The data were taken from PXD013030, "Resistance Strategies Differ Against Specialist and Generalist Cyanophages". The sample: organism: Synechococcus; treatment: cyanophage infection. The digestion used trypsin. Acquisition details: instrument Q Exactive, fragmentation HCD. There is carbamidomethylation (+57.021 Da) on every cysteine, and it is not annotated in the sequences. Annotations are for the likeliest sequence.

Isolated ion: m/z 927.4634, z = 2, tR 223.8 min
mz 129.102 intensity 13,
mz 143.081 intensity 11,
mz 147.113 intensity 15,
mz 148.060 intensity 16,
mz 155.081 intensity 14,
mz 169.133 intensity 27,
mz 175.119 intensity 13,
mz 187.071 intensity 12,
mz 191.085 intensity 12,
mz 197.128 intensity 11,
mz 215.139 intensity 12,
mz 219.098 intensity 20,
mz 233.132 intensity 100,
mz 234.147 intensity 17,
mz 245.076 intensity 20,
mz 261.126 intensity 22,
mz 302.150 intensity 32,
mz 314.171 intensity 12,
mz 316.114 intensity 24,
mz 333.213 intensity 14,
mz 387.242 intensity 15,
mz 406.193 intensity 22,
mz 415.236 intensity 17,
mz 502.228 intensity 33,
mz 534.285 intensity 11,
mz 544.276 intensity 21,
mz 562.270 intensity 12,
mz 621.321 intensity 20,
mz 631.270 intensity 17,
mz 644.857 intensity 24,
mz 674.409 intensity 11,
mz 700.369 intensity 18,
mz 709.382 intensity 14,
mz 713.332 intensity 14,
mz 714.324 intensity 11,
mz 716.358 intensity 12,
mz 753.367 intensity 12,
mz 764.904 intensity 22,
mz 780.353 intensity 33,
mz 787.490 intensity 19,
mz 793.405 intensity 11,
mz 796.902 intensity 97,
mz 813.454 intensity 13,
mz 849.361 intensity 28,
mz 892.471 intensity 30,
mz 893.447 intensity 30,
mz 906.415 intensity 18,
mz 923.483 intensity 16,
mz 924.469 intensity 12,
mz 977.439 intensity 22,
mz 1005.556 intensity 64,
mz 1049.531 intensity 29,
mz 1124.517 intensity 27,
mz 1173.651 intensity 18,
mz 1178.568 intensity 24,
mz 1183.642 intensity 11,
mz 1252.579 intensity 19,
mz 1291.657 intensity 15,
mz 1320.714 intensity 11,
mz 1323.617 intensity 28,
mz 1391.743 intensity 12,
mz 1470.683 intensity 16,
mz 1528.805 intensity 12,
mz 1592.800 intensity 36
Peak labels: [(148.060, "y1"), (219.098, "y2"), (849.361, "y8"), (793.405, "b7"), (892.471, "b8"), (1005.556, "b9"), (1173.651, "b11"), (1320.714, "b12"), (1391.743, "b13"), (191.085, "a2")]
Interpretation: SMPNLLHVLPAFADEAE
Reliability: 99%
Mods: none
Molecular formula: C83H128N20O26S
Mass error: +5.0 ppm
Cleavages seen: 8 of 16
Stretches of unproven order: S1-H7, P10-A11, D14-E15